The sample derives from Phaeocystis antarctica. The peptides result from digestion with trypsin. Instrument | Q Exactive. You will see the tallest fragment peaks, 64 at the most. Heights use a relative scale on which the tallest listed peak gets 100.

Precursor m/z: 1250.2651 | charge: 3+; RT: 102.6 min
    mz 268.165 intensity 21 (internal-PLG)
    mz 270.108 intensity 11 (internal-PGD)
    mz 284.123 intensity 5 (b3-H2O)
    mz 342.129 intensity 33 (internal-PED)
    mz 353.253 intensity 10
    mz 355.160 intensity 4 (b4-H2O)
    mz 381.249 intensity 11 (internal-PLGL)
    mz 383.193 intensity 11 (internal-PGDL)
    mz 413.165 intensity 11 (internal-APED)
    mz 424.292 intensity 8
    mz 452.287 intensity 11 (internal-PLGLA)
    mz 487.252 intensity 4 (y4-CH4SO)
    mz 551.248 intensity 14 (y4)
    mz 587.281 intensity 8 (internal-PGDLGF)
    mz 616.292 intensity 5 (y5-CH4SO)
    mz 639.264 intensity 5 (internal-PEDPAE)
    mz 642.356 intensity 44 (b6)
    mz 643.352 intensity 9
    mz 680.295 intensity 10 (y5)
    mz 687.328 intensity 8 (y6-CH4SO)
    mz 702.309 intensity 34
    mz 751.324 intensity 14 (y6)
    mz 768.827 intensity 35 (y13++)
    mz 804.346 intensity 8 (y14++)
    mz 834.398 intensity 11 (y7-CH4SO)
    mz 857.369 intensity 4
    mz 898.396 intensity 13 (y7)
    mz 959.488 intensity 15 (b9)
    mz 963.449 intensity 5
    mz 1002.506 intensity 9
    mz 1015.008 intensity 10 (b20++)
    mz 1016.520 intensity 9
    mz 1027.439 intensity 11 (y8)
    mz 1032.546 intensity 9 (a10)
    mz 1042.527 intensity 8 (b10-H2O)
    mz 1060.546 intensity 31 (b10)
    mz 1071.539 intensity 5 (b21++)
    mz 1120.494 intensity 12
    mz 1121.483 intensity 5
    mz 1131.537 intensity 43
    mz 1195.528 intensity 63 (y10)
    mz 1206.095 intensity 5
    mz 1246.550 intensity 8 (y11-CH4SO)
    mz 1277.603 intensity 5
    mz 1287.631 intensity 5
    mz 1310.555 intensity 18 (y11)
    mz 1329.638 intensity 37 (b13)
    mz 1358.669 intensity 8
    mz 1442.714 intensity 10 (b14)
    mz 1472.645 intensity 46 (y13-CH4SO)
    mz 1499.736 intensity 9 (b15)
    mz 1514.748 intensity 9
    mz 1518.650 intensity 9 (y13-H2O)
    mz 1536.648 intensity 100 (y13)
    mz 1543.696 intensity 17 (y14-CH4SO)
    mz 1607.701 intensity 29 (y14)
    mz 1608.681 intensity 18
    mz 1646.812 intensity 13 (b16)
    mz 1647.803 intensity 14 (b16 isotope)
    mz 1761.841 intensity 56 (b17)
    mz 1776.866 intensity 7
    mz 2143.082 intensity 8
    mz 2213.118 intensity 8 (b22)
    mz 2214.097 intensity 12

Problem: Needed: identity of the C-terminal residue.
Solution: Lysine, written K.

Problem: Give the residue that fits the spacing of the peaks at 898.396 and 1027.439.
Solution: A residue mass of 129.043, that of glutamate (E), matches the observed gap of 129.043.

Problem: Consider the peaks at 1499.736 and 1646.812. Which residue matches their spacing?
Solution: The spacing of 147.076 matches phenylalanine (F), whose residue mass is 147.068.

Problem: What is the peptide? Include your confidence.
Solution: AETALRPGYTPGDLGFDPLGLAPEDPAEFAEM[Oxidation]QEK [99%]

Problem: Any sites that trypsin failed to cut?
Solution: Zero missed sites.

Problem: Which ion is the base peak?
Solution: Ion y13 is the peak at m/z 1536.648: the last 13 residues (PEDPAEFAEMQEK), charge 1+.